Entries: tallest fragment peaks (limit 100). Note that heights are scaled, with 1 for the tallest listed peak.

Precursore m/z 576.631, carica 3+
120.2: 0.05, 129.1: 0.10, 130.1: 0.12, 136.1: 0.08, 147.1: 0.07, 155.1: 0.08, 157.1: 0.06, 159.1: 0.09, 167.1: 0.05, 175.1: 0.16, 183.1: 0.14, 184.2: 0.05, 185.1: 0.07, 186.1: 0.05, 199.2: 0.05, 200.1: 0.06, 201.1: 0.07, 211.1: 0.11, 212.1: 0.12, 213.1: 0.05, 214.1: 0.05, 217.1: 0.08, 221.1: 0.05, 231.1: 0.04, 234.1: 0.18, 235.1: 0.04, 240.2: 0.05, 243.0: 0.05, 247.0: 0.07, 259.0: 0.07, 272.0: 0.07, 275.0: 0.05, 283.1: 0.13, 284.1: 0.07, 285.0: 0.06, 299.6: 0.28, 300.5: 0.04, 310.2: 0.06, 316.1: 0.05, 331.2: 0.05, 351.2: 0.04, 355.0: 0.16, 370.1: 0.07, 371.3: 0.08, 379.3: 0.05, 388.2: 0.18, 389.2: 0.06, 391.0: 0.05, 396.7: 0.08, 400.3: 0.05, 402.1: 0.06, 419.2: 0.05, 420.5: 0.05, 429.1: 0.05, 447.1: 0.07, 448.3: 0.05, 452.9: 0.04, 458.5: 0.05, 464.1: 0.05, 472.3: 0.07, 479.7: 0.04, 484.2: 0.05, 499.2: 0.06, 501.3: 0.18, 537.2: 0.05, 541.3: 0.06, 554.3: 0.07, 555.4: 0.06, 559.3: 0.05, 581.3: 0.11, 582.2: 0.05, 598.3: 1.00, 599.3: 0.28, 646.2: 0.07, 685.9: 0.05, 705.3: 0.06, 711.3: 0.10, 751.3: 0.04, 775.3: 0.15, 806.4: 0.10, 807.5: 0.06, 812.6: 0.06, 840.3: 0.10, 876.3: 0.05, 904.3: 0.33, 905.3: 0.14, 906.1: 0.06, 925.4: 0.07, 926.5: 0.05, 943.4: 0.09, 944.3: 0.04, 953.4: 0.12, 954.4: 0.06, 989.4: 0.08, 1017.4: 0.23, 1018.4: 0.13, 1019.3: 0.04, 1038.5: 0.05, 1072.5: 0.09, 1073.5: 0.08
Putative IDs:
  [Acetyl]-GNREM[Oxidation]EELIPLVNR (prob. 99%)
Calculated monoisotopic mass: 1726.8672 Da; Protein match: Dynamin-3 (Dnm3, Q08877); Residues: 2-15; Neutral mass: 1726.871 Da; Residues the ladder does not order: G1-E4, V12-N13
Peak assignments: [(157.1, "y1-H2O"), (175.1, "y1"), (299.6, "y5++"), (388.2, "y3"), (389.2, "y3 13C"), (484.2, "y4-NH3"), (499.2, "b4"), (501.3, "y4"), (581.3, "y5-NH3"), (582.2, "y5-NH3 13C"), (598.3, "y5"), (599.3, "y5 13C"), (646.2, "b5"), (711.3, "y6 or b12-H2O++"), (775.3, "b6"), (806.4, "y13-NH3++ or y13-H2O++"), (904.3, "b7"), (905.3, "b7 13C"), (1017.4, "b8"), (1018.4, "b8 13C")]

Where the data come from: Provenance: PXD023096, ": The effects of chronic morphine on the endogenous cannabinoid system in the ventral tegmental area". The sample was obtained from Rattus norvegicus. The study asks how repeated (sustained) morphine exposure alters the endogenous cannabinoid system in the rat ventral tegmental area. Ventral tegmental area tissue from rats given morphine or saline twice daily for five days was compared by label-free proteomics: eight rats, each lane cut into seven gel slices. Ventral tegmental area tissue was lysed in RIPA buffer; 100 µg protein was run on SDS-PAGE, each lane cut into 7 slices, in-gel trypsin digested and C18 desalted. NanoLC-ESI-MS/MS in positive mode on an Orbitrap Fusion Lumos; label-free quantification in Progenesis QI. Sample details: strain: Sprague Dawley; material: ventral tegmental area tissue; extract: RIPA lysate, SDS-PAGE in-gel trypsin digest. Spectrometer: Orbitrap Fusion Lumos. Low-resolution MS/MS; allow 0.5 m/z on fragment masses.